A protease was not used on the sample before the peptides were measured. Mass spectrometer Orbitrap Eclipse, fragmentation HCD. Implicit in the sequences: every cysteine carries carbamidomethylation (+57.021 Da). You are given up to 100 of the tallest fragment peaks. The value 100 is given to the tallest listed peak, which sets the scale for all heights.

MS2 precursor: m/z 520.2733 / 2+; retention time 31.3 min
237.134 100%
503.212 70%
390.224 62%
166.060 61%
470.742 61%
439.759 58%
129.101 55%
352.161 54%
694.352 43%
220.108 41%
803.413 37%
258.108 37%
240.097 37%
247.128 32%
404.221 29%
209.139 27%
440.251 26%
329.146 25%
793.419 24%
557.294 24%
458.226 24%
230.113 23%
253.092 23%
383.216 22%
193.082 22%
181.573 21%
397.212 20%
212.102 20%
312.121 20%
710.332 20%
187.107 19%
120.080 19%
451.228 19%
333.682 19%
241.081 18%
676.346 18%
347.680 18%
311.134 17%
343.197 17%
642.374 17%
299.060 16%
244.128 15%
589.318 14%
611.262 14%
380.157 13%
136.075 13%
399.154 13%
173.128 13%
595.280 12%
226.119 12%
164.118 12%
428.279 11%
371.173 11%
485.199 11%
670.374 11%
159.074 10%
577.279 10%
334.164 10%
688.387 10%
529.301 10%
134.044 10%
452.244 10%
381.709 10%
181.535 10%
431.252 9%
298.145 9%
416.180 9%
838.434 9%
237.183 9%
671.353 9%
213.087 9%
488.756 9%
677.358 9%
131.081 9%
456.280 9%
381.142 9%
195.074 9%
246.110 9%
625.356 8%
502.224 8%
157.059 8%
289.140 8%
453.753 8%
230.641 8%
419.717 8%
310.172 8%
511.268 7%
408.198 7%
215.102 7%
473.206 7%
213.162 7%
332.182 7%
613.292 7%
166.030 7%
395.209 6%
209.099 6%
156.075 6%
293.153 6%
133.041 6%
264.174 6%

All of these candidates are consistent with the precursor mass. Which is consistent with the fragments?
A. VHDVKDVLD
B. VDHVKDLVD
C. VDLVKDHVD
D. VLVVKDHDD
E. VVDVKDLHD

VHDVKDVLD, labeled A. Counting the matched b and y ions gives 15 for A, 12 for B, 8 for C, 4 for D and 3 for E.

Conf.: almost certain, 99%
Peak assignments: b2 (237.134); y8 2+ (470.742); b3 (352.161); b6 (694.352); y7 (803.413); y2 (247.128); a2 (209.139); b7 (793.419); internal DVKD (458.226); b7 2+ (397.212); b4 (451.228); b6-H2O (676.346); b6 2+ (347.680); internal DVK (343.197); y5 (589.318); b4 2+ (226.119); y6-H2O (670.374); y6 (688.387); y1 (134.044); y6-NH3 (671.353); internal KDVL (456.280); b8 2+ (453.753); prec-H2O 2+ (511.268)